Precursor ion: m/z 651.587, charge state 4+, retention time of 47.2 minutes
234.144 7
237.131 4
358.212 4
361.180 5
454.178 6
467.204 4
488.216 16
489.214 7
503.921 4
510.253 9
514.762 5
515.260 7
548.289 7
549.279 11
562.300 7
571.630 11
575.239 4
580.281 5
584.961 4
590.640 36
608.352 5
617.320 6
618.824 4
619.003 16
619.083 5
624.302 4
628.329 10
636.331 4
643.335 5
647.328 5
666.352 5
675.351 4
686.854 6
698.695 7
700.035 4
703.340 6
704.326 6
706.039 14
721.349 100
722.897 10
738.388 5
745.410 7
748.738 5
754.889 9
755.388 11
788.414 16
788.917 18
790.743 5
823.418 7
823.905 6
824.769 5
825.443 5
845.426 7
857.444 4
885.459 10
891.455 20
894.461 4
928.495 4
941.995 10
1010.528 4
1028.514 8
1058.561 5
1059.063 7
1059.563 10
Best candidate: MNNKPLFLHHVIMHGIPNFESK
Posterior probability: 99%
Competing matches: none close
Modified residues: none | Chemical formula: C119H183N33O29S2 | Monoisotopic mass: 2602.3301 Da | Explained intensity: 78% | Bond coverage: 15 of 21 | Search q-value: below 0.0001 | Protein match: Tensin-1 (TNS1, Q9HBL0) | Position in protein: 304-325 | Protein's organism: Homo sapiens
Fragment matches:
  234.14 y2+
  358.21 int. PLF
  361.18 y6++
  488.22 int. PNFE
  510.25 y4+
  514.76 y9++
  548.29 b9++
  549.28 y14+++
  571.63 b14+++
  580.28 y10++
  590.64 b15+++
  608.35 int. PLFLH
  618.82 y21++++
  624.30 y5+
  628.33 b16+++
  647.33 precursor-NH3++++
  666.35 b11++
  698.70 b18+++
  703.34 y6-H2O+
  704.33 y6-NH3+
  706.04 y18+++
  721.35 y6+
  722.90 b12++
  745.41 int. PLFLHH
  748.74 y19+++
  754.89 y13++
  755.39 y13++ iso1
  788.41 b13++
  788.92 b13++ iso1
  790.74 b20+++
  823.42 y14++
  824.77 y21+++
  845.43 b7+
  885.46 b15++
  891.46 y8+
  942.00 b16++
  1028.51 y9+
  1058.56 y18++
  1059.06 y18++ iso1
  1059.56 y18++ iso2

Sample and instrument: The sample was prepared from Homo sapiens. Sample details: material: esophagogastric junction tissue. Enzymatic digestion was performed using trypsin. The experiment used autoflex as its mass spectrometer.